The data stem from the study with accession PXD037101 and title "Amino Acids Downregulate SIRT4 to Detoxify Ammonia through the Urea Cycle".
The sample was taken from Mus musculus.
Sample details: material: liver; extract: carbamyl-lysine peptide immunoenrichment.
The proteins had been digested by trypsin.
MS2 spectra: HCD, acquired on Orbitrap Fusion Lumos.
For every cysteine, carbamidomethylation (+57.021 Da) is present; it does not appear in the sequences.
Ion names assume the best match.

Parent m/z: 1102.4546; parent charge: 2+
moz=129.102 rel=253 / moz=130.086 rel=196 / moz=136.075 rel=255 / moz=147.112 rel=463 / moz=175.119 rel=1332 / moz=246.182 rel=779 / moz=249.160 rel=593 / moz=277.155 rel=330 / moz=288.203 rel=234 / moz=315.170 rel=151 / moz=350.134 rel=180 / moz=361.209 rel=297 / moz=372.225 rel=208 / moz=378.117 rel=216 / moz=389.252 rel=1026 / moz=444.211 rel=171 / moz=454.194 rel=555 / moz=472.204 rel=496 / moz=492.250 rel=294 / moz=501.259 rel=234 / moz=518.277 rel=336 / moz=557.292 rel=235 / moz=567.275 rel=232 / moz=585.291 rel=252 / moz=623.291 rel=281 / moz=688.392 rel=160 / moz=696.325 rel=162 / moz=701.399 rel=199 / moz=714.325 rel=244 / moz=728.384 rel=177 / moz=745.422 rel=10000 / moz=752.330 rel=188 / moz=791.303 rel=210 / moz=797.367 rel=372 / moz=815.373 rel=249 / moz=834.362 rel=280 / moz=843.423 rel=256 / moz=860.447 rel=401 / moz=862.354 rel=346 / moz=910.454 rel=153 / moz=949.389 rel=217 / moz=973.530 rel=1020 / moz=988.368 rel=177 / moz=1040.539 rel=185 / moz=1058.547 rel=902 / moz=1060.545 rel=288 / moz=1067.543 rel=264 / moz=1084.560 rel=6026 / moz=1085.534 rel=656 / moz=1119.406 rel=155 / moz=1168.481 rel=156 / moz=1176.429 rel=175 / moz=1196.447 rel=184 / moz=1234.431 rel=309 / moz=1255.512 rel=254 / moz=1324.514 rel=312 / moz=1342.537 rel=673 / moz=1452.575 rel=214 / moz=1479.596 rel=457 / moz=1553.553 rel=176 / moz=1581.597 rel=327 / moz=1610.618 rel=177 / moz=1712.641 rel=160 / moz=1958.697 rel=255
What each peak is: 129.102 = y1-18 | 130.086 = y1-17 | 136.075 = immonium Y | 147.112 = y1 | 246.182 = y2 | 249.160 = a2 | 277.155 = b2 | 350.134 = internal YEG | 361.209 = y3 | 378.117 = internal MMD | 492.250 = y4 | 623.291 = y5 | 752.330 = y6 | 791.303 = b13(2+) | 834.362 = a7 | 862.354 = b7 | 949.389 = b8 | 1168.481 = y9 | 1196.447 = b10 | 1255.512 = y10 | 1324.514 = b11 | 1342.537 = y11 | 1452.575 = b12 | 1479.596 = y12 | 1581.597 = b13 | 1610.618 = y13 | 1712.641 = b14 | 1958.697 = b16
Suggested sequence: IYEGMMHSSCQQEMMDVK [confident]
PTMs: only the fixed ones
Chemical formula: C89H142N24O31S5
Precursor mass error: +3.2 ppm
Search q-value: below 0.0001
Source protein: Acyl-protein thioesterase 1 (Lypla1, P97823)
Location: 202-219
Species: Mus musculus
Precursor neutral mass: 2202.895 Da
Residues the ladder does not order: I1-Y2, E3-M5